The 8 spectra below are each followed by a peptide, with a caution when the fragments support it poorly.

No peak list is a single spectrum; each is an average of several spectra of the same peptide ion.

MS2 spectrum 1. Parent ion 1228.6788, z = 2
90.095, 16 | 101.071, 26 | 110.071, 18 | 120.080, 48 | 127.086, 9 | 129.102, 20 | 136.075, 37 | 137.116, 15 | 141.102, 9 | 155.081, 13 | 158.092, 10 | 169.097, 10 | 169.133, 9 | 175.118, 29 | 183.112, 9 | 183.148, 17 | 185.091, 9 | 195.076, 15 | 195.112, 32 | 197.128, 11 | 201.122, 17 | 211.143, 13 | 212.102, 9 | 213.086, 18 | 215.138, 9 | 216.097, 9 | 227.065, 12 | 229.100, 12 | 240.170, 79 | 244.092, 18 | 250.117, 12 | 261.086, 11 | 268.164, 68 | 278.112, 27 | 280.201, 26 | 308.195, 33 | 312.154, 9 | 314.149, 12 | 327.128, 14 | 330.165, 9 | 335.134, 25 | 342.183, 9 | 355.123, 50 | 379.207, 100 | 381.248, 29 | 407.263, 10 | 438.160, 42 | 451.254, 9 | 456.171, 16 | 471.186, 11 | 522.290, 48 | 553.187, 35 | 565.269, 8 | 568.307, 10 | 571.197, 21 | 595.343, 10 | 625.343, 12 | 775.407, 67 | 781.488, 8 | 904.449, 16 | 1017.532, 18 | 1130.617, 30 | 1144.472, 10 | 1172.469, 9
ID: MALIVDPM(cam)LATGGSVIATID(cam)LLK - long shot, 35%; else KLSLEPLIAHRGSFESFAQAVR - long shot, 15%; else M(cam)ALIVDPM(cam)LATGGSVIATIDLLK - long shot, 10%; else MALIVD(cam)PM(cam)LATGGSVIATIDLLK - long shot, 5%
What each peak is for the first candidate: 129.102 (y_1-H2O); 625.343 (b_6-H2O)

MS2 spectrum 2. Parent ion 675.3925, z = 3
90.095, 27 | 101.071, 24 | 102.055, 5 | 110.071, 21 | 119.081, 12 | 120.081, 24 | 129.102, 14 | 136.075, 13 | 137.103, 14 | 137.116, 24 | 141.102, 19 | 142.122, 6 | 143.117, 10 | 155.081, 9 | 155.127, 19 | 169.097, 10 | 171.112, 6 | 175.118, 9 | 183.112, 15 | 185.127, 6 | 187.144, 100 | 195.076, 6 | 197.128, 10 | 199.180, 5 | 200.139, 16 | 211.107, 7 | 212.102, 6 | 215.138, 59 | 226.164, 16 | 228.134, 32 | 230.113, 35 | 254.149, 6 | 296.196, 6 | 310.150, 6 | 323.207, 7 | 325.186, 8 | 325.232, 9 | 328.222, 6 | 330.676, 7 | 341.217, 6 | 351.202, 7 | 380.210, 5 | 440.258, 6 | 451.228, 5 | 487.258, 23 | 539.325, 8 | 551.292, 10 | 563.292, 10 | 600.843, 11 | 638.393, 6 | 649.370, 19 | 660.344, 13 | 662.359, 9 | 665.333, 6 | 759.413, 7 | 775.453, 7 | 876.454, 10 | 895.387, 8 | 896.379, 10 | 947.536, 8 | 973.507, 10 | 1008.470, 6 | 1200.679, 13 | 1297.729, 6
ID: TLLTQVAPPGVTAHVVDVAK(+8) - near certain, 99%
What each peak is: 155.127 (y_1); 226.164 (y_2); 325.232 (y_3); 440.258 (y_4); 539.325 (y_5); 638.393 (y_6); 775.453 (y_7); 947.536 (y_9); 1200.679 (y_12); 600.843 (y_12++); 1297.729 (y_13); 649.370 (y_13++); 215.138 (b_2); 328.222 (b_3); 137.116 (y_1-H2O); 197.128 (b_2-H2O); 187.144 (a_2); 254.149 (internal PGV); 310.150 (internal TAH); 351.202 (internal PPGV); 451.228 (internal HVVD); 563.292 (internal PGVTAH); 101.071 (imm(Q)); 110.071 (imm(H))

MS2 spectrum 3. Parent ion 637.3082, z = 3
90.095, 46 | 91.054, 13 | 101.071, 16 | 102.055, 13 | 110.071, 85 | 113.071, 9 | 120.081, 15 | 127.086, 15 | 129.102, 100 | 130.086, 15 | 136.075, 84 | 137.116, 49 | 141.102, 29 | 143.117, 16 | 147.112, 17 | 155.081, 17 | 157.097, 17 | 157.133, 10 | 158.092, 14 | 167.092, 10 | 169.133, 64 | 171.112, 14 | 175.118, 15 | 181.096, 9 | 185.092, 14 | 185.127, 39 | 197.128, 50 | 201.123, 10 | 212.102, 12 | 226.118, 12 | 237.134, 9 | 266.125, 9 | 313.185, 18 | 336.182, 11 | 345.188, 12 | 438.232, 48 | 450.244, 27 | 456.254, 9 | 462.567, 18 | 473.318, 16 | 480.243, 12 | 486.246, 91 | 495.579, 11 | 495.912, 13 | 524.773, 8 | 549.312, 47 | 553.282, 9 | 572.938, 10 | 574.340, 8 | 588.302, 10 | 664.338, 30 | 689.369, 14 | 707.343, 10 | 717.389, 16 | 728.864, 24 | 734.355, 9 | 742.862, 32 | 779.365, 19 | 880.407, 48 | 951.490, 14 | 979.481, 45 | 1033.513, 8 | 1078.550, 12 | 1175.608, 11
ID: GMGAYSPAPVVTDDVHQR(+10) - near certain, 99%
What each peak is: 185.127 (y_1); 313.185 (y_2); 157.097 (y_2++); 450.244 (y_3); 549.312 (y_4); 664.338 (y_5); 779.365 (y_6); 880.407 (y_7); 979.481 (y_8); 1078.550 (y_9); 1175.608 (y_10); 588.302 (y_10++); 101.071 (imm(Q)); 110.071 (imm(H)); 136.075 (imm(Y))

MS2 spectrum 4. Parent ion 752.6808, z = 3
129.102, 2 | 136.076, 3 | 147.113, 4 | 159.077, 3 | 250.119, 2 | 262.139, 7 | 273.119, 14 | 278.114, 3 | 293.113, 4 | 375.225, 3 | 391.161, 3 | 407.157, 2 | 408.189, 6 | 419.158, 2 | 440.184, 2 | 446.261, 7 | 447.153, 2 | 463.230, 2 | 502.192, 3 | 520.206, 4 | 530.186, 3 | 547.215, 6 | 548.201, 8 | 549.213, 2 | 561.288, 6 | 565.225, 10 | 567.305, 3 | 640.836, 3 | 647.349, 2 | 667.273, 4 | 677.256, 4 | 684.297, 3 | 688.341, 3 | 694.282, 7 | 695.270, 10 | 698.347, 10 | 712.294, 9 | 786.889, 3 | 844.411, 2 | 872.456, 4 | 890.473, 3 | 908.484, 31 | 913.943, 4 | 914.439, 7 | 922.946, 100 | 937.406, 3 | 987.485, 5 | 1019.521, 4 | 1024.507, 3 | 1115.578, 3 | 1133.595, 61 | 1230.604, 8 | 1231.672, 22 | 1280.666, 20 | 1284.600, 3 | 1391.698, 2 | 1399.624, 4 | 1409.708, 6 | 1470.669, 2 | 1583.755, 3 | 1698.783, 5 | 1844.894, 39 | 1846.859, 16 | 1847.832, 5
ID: M(ox)TYTGNYEFPQPLHDALDK - near certain, 99%
What each peak is: 147.113 (y_1); 262.139 (y_2); 375.225 (y_3); 446.261 (y_4); 561.288 (y_5); 698.347 (y_6); 908.484 (y_8); 1133.595 (y_10); 567.305 (y_10++); 1280.666 (y_11); 640.836 (y_11++); 1409.708 (y_12); 786.889 (y_13++); 1844.894 (y_16); 922.946 (y_16++); 129.102 (y_1-H2O); 890.473 (y_8-H2O); 1019.521 (y_9-NH3); 1115.578 (y_10-H2O); 1391.698 (y_12-H2O); 913.943 (y_16-H2O++); 914.439 (y_16-NH3++); 159.077 (internal TG); 250.119 (internal NY-CO); 273.119 (internal TGN); 278.114 (internal NY); 293.113 (internal YE); 407.157 (internal NYE); 440.184 (internal YEF); 463.230 (internal PLHD); 647.349 (internal PLHDAL); 688.341 (internal PQPLHD); 136.076 (imm(Y))

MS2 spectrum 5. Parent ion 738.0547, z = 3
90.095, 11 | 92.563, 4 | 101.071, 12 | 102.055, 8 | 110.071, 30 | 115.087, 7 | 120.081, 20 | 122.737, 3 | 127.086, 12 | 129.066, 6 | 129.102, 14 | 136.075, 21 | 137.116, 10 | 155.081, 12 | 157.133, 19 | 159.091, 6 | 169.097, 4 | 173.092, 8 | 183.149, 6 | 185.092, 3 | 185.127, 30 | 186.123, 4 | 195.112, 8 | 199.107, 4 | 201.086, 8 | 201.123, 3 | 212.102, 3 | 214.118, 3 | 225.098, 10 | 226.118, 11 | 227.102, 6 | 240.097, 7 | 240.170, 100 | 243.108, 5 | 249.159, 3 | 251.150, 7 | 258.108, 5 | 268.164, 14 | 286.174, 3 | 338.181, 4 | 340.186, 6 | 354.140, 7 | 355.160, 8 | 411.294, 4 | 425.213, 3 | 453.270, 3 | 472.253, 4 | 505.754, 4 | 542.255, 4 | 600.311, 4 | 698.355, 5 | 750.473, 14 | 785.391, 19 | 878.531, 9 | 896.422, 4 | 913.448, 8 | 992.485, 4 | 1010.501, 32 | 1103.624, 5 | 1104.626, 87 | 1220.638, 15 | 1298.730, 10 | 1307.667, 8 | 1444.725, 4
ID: IAEQNVIHSPLPQGQQWTR(+10) - near certain, 99%
What each peak is: 286.174 (y_2); 472.253 (y_3); 600.311 (y_4); 785.391 (y_6); 913.448 (y_7); 1010.501 (y_8); 505.754 (y_8++); 1220.638 (y_10); 1307.667 (y_11); 1444.725 (y_12); 185.127 (b_2); 268.164 (y_2-H2O); 896.422 (y_7-NH3); 157.133 (a_2); 338.181 (internal IHS); 101.071 (imm(Q)); 102.055 (imm(E)); 110.071 (imm(H)); 159.091 (imm(W))

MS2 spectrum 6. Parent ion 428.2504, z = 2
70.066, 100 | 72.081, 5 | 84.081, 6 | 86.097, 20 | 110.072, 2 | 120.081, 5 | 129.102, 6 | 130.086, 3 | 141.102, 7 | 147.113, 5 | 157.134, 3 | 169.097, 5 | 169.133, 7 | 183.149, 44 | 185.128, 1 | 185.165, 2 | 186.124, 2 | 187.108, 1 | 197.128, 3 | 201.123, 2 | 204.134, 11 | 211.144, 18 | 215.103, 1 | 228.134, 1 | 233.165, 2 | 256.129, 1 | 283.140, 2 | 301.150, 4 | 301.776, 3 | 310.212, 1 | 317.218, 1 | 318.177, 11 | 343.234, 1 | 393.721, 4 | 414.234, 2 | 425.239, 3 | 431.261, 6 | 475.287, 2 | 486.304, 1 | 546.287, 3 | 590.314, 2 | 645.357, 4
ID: PLVDINGK - near certain, 99%
What each peak is: 147.113 (y_1); 204.134 (y_2); 318.177 (y_3); 431.261 (y_4); 546.287 (y_5); 645.357 (y_6); 211.144 (b_2); 310.212 (b_3); 425.239 (b_4); 129.102 (y_1-H2O); 130.086 (y_1-NH3); 186.124 (y_2-H2O); 187.108 (y_2-NH3); 301.150 (y_3-NH3); 414.234 (y_4-NH3); 183.149 (a_2); 215.103 (internal VD); 228.134 (internal IN); 70.066 (imm(P)); 72.081 (imm(V)); 84.081 (imm(K-NH3)); 86.097 (imm(L/I))

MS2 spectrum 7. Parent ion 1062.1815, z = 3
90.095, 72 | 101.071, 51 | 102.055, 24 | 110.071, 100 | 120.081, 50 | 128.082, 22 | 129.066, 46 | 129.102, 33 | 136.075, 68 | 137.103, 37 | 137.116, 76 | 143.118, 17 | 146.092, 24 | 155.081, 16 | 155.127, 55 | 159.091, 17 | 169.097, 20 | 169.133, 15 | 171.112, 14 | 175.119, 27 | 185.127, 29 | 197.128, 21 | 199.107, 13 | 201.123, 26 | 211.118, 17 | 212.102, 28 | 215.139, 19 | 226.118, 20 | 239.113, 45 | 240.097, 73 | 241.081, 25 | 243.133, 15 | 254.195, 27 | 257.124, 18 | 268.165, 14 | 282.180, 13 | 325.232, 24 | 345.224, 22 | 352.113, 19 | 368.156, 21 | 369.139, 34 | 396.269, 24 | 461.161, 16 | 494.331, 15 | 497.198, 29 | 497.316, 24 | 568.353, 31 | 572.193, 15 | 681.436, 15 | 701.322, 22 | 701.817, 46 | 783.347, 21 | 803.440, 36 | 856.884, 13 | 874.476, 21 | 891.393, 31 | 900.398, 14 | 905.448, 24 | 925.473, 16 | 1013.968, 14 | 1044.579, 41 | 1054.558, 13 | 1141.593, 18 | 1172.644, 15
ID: QQEEPEHFR(+10)LDYFSVQSGSNDIATAAVK(+8) - very likely, 90%
What each peak is: 155.127 (y_1); 254.195 (y_2); 325.232 (y_3); 396.269 (y_4); 497.316 (y_5); 568.353 (y_6); 681.436 (y_7); 1054.558 (y_11); 1141.593 (y_12); 257.124 (b_2); 137.116 (y_1-H2O); 239.113 (b_2-H2O); 240.097 (b_2-NH3); 368.156 (b_3-H2O); 369.139 (b_3-NH3); 497.198 (b_4-H2O); 701.322 (b_11-H2O++); 701.817 (b_11-NH3++); 783.347 (b_12-NH3++); 856.884 (b_13-NH3++); 900.398 (b_14-NH3++); 1013.968 (b_16-NH3++); 101.071 (a_1); 143.118 (internal AV-CO); 171.112 (internal AV); 185.127 (internal IA); 102.055 (imm(E)); 110.071 (imm(H)); 120.081 (imm(F)); 136.075 (imm(Y))

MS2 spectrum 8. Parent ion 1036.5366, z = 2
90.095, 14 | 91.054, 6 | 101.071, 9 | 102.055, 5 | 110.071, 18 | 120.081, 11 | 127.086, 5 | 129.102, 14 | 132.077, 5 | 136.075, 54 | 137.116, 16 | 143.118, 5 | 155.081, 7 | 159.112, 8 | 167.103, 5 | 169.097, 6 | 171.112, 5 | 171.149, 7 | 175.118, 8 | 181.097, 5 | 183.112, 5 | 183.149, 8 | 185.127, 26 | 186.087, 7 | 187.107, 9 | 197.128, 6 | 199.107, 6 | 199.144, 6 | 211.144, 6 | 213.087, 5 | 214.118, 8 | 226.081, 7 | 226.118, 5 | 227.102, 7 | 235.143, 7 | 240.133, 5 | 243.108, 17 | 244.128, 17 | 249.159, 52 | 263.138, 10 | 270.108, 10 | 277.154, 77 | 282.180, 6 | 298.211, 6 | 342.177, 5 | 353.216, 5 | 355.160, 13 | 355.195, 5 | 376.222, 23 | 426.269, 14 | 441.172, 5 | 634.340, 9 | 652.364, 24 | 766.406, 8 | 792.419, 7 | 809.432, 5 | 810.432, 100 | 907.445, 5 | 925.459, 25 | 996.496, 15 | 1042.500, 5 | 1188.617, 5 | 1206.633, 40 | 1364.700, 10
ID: IYVVN(deam)QGTPLAN(deam)GTPEQIR - long shot, 25%; else IYVVNQ(deam)GTPLAN(deam)GTPEQIR - long shot, 10%; else IYVVNQGTPLAN(deam)GTPEQ(deam)IR - long shot, 5%; else IYVVN(deam)Q(deam)GTPLANGTPEQIR - long shot, 5%
Localization is not certain.
What each peak is for the first candidate: 175.118 (y_1); 277.154 (b_2); 376.222 (b_3); 249.159 (a_2); 282.180 (internal PLA); 355.160 (internal PEQ); 101.071 (imm(Q)); 102.055 (imm(E)); 136.075 (imm(Y))

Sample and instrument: The sample comes from Escherichia coli. Ions fragmented via HCD.